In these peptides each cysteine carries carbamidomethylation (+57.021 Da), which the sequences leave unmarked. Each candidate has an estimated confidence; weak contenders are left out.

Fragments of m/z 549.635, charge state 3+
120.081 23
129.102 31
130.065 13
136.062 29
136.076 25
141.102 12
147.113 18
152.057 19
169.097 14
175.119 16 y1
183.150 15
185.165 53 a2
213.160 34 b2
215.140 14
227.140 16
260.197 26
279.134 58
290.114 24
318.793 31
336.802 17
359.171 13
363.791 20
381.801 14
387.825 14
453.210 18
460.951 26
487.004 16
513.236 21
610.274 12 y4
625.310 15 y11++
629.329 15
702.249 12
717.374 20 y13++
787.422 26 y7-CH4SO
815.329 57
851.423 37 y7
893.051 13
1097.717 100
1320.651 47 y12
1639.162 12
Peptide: VLIANNGIAAVKCM[+15.9949]R selected as M+1 (confidence 75%)

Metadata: The sample comes from Homo sapiens. Conditions of this sample: strain: HEK293T; material: cell lysate pulldown; extract: neutravidin affinity pulldown. Proteins were cut into peptides with trypsin. Acquisition was done on Orbitrap Exploris 480. Processing: isotope clusters collapsed and converted to charge 1; other peaks left as measured.